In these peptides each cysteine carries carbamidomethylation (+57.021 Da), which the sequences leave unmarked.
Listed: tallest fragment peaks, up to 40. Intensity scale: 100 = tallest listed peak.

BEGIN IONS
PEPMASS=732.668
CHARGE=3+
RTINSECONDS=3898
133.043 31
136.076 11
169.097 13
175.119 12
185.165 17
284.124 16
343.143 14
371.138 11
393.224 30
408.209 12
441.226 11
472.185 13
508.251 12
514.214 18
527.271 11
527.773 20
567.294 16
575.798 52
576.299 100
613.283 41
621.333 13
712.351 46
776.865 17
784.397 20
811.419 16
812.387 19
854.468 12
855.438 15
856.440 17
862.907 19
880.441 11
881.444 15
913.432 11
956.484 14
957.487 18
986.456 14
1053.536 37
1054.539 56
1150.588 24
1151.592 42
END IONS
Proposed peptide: CN(-nh3)LTTACCQHLFSVLSSSK
P(correct): 40%
Neutral mass: 2194.982 Da
Peak annotations: a1 (133.043); a3 (343.143); b3 (371.138); y4 (408.209); b4 (472.185); y13^2+ (776.865); y14^2+ (812.387); y8 (854.468); y15^2+ (862.907); y16^2+ (913.432)

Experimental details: Biological source: Homo sapiens. Experimental condition: material: oocyte (single cell); time: germinal vesicle stage; treatment: none (immature). Peptides were generated by digestion with trypsin. The fragmentation method was HCD, and the measurements were made on Q Exactive HF.